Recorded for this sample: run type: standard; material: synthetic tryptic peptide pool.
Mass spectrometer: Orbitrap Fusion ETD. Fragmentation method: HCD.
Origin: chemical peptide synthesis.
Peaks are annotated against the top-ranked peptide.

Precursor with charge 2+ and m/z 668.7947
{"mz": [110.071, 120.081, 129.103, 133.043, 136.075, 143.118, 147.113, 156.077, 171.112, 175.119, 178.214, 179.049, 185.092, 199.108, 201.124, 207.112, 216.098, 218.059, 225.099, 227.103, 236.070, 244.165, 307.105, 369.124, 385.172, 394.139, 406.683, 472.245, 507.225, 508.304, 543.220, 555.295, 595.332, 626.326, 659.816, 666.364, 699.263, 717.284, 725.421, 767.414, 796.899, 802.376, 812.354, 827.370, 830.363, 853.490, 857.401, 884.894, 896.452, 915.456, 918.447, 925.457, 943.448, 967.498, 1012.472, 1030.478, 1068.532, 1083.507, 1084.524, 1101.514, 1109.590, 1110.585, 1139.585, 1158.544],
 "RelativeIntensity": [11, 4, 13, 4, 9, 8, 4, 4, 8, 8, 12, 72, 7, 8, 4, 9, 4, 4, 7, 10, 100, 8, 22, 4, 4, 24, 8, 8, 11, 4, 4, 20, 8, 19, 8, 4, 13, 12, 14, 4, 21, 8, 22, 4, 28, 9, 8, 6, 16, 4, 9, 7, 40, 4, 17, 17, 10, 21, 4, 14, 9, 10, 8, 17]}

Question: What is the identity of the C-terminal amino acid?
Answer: Cysteine (C).

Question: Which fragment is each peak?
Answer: 179.049 y1; 236.070 y2; 307.105 y3; 394.139 y4; 507.225 y5; 225.099 b2; 543.220 b6; 717.284 b8; 830.363 b9; 943.448 b10; 1030.478 b11; 1101.514 b12; 1158.544 b13; 218.059 y2-H2O; 699.263 b8-H2O; 812.354 b9-H2O; 406.683 b9-H2O++; 1012.472 b11-H2O; 1083.507 b12-H2O; 802.376 a9; 915.456 a10; 201.124 int. SL; 216.098 int. SAG; 110.071 Imm-H; 133.043 Imm-C(cam); 1084.524 b12-H2O iso1

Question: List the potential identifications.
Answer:
* SHSGSSSSLLSAGC[Carbamidomethyl] | 99%

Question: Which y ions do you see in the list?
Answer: y1, y2, y3, y4 and y5.

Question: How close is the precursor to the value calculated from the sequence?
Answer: The calculated m/z equals 668.7935; accordingly, the error equals +1.8 ppm.

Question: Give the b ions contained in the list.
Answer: b2, b6, b8, b9, b10, b11, b12 and b13.

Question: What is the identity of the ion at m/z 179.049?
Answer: The signal at m/z 179.049 is annotated y1: the last residue (C), charge 1+.